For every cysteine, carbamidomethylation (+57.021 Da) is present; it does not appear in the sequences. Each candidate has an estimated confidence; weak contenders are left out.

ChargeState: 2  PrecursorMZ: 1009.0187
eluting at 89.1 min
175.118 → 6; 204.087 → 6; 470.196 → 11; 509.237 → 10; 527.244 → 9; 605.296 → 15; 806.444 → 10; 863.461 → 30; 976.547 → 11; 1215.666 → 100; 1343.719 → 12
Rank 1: ESVQTEGAPAALGPYSQAIK
Assignment confidence: 0.90
Chemical formula: C88H141N23O31; Cleavages seen: 5 of 19; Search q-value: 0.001; Measured neutral mass: 2016.023 Da
Fragment assignments: 527.244 b5-H2O, 806.444 y7, 863.461 y8, 976.547 y9, 1215.666 y12, 1343.719 y14

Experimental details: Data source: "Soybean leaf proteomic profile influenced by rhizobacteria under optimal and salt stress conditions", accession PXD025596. Derived from Glycine max. Conditions of this sample: material: leaf; setting: growth chamber, vermiculite; time: 28 days after planting. The protease here was trypsin. Source instrument: Q Exactive HF.